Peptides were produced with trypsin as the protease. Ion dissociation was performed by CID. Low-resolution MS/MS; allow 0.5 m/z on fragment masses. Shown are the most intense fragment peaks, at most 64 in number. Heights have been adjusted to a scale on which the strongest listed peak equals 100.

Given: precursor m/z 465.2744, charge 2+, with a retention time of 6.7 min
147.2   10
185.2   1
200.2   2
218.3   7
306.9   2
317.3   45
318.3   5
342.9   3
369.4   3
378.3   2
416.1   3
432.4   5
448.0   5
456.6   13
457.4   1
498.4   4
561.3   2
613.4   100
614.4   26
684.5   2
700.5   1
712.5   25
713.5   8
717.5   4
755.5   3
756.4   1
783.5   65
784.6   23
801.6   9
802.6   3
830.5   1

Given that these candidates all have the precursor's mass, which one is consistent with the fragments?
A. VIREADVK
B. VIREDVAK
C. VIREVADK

Best fit: B

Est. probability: 99%
Annotation: y1 147.2, a2 185.2, y2-H2O 200.2, y2 218.3, y3 317.3, b3 369.4, y7++ 416.1, y4 432.4, prec-H2O++ 456.6, b4 498.4, b5 613.4, b5 iso1 614.4, a6 684.5, b6 712.5, b6 iso1 713.5, y6 717.5, a7 755.5, b7 783.5, b7 iso1 784.6